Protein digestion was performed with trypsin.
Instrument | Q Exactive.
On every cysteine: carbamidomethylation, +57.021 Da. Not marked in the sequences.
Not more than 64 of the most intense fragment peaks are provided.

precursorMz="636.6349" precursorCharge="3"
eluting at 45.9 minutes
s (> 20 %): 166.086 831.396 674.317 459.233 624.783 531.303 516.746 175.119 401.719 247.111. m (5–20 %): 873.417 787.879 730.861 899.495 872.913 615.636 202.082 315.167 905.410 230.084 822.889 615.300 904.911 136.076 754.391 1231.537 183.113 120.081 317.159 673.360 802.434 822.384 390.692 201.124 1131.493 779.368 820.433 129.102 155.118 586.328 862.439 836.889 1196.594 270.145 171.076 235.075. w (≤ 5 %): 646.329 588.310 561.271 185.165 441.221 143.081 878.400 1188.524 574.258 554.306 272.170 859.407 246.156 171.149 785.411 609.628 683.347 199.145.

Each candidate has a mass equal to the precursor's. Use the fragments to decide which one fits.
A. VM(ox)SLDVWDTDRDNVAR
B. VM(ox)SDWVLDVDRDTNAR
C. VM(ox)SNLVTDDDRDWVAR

The peptide is VM(ox)SNLVTDDDRDWVAR (C). The matched b and y ions number 6 for A, 6 for B and 17 for C.

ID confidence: 0.99
Assignments: {"175.119": "y1", "183.113": "b2-CH4SO", "201.124": "int. VT", "202.082": "int. SN", "235.075": "int. M(ox)S", "246.156": "y2", "247.111": "b2", "270.145": "b3-CH4SO", "315.167": "int. SNL", "401.719": "y6++", "459.233": "y7++", "516.746": "y8++", "531.303": "y4", "561.271": "b5", "574.258": "y9++", "615.300": "precursor-CH4SO+++", "615.636": "precursor-CH4SO+++ isotope", "624.783": "y10++", "646.329": "y5", "674.317": "y11++", "730.861": "y12++", "779.368": "y13-NH3++", "785.411": "y6-NH3", "787.879": "y13++", "802.434": "y6", "822.384": "y14-H2O++", "822.889": "y14-H2O++ isotope", "831.396": "y14++", "872.913": "y15-CH4SO++", "873.417": "y15-CH4SO++ isotope", "904.911": "y15++", "905.410": "y15++ isotope", "1231.537": "y10-NH3"}